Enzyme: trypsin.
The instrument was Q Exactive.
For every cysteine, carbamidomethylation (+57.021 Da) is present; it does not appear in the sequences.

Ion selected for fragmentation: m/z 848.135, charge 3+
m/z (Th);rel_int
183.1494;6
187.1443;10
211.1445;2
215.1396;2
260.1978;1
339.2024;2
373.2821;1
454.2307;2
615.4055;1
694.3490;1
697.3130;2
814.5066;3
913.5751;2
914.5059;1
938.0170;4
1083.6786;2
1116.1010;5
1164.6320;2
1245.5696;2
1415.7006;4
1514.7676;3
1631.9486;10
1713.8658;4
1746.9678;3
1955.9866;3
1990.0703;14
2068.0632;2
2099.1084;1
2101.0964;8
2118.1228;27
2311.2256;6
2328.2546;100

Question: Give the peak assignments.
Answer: 260.1978 [y2 +LK], 373.2821 [y3 +L], 187.1443 [y3++], 615.4055 [y5 +IE], 814.5066 [y7 +AQ], 913.5751 [y8 +V], 1083.6786 [y10 +GL], 1631.9486 [y14], 1746.9678 [y15 +D], 938.0170 [y16++ +Q], 1990.0703 [y17 +D], 2118.1228 [y18 +Q], 1116.1010 [y19++ +L], 2328.2546 [y20 +P], 1164.6320 [y20++], 215.1396 [b2 +TI], 2101.0964 [y18-NH3], 2311.2256 [y20-NH3], 183.1494 [internal IP-CO], 211.1445 [internal IP], 339.2024 [internal PLQ], 454.2307 [internal PLQD], 697.3130 [internal PLQDQD]

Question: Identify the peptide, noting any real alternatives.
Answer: {"TIPLQDQDTRYQGLVAQIELLK": "almost certain"}

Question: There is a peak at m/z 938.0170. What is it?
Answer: m/z 938.0170, ion y16++, the last 16 residues (QDTRYQGLVAQIELLK), charge 2+.

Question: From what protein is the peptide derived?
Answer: Thioredoxin protein (ybbN, A0A0F6AXY7, Salmonella typhimurium), residues 173 to 194 (shared; other genes: 8).

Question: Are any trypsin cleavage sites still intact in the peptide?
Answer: It contains 1, located after R10.

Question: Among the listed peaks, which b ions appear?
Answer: b2.